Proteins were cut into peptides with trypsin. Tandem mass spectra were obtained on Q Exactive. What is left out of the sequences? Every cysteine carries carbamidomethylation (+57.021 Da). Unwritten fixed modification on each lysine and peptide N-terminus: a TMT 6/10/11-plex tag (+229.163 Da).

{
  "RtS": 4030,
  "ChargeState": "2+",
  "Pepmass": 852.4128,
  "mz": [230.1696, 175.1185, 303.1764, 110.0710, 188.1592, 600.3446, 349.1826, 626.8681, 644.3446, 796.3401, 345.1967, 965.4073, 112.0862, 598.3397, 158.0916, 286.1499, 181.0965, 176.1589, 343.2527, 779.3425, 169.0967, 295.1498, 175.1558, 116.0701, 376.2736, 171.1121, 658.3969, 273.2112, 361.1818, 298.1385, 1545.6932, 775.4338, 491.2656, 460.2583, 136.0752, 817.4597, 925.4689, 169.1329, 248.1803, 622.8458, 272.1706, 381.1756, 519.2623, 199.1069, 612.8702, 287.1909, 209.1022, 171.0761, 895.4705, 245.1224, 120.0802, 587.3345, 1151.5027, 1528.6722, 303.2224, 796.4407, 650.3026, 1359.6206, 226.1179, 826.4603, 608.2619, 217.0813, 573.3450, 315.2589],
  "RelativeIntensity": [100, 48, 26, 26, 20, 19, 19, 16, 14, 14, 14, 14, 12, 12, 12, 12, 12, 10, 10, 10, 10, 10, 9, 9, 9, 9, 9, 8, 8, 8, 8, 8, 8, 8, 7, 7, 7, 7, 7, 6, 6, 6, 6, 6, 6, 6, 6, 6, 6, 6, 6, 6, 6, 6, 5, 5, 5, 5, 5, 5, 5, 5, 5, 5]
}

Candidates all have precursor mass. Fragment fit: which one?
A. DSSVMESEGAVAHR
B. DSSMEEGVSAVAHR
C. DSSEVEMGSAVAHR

B, namely DSSMEEGVSAVAHR.

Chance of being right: 99%
Peak labels: [(230.1696, "whole tag"), (175.1185, "y1"), (110.0710, "Imm-H"), (345.1967, "b1"), (965.4073, "b7"), (112.0862, "Imm-R-NH3"), (158.0916, "y1-NH3"), (779.3425, "b5"), (295.1498, "y2-NH3"), (491.2656, "a3"), (519.2623, "b3"), (1151.5027, "b9"), (796.4407, "y8"), (650.3026, "b4"), (1359.6206, "y13")]